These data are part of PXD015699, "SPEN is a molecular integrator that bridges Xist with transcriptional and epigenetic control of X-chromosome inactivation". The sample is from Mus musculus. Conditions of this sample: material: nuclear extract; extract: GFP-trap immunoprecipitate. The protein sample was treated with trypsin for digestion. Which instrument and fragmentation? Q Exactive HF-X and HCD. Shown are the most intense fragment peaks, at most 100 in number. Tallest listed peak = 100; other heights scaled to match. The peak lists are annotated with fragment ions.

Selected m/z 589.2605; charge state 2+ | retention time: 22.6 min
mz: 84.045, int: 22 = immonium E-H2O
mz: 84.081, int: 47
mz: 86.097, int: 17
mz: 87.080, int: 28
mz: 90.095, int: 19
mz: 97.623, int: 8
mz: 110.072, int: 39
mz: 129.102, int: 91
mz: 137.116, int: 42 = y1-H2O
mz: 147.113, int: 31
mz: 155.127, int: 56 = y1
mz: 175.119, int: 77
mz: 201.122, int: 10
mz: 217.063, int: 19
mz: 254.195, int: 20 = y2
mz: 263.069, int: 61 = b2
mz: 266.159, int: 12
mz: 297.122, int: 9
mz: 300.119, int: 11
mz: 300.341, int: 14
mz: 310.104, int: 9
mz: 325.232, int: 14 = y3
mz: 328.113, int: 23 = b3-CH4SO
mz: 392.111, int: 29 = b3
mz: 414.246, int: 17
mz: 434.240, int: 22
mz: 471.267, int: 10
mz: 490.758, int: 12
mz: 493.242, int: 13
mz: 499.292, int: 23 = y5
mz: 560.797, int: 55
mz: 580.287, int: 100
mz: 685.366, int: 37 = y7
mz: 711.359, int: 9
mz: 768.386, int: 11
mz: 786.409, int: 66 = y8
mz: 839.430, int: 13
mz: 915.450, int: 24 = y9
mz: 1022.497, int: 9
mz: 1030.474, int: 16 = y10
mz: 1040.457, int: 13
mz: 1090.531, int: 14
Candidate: M(ox)DETDASSAVK(+8) - firm
PTMs: oxidation on M1 and a heavy SILAC label on K11
Elemental formula: C39[13C]6H76N10[15N]2O22S
Calculated monoisotopic mass: 1176.5060 Da
Error: +0.4 ppm
Explained intensity: 37%
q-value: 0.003
Protein match: TAR DNA-binding protein 43 (Tardbp, Q921F2)
Precursor neutral mass: 1176.506 Da